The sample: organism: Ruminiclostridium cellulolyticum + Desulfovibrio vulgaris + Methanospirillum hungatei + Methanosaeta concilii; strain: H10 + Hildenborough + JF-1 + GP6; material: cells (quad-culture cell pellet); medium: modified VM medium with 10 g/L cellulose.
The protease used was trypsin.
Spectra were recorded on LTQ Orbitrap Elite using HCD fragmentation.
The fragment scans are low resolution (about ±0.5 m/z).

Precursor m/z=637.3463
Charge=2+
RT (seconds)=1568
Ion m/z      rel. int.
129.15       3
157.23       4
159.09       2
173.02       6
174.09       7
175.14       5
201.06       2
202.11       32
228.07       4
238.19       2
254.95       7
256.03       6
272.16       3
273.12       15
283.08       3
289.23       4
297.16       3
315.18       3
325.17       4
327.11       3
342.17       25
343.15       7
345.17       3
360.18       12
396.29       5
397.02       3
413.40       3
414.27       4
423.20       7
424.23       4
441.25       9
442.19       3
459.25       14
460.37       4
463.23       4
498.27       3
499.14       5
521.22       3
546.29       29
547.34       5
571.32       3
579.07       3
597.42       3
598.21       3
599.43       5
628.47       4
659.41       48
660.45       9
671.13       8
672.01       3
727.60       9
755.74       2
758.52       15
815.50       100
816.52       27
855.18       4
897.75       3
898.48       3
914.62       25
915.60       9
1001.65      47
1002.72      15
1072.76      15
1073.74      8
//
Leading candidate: NSASVGVISGLNR
Match confidence: near certain
Alternatives: n/a
Formula: C52H92N18O19
Calculated mass: 1272.6786 Da
Peak identities:
- 157.23: y(1)-H2O
- 174.09: a(2)
- 175.14: y(1)
- 202.11: b(2)
- 272.16: y(2)-NH3
- 273.12: b(3)
- 289.23: y(2)
- 342.17: b(4)-H2O
- 360.18: b(4)
- 441.25: b(5)-H2O or y(4)-H2O
- 459.25: b(5) or y(4)
- 498.27: b(6)-H2O
- 546.29: y(5)
- 547.34: y(5) 13C
- 597.42: b(7)-H2O
- 628.47: prec-H2O++
- 659.41: y(6)
- 660.45: y(6) 13C
- 758.52: y(7)
- 815.50: y(8)
- 816.52: y(8) 13C
- 914.62: y(9)
- 915.60: y(9) 13C
- 1001.65: y(10)
- 1002.72: y(10) 13C
- 1072.76: y(11)
- 1073.74: y(11) 13C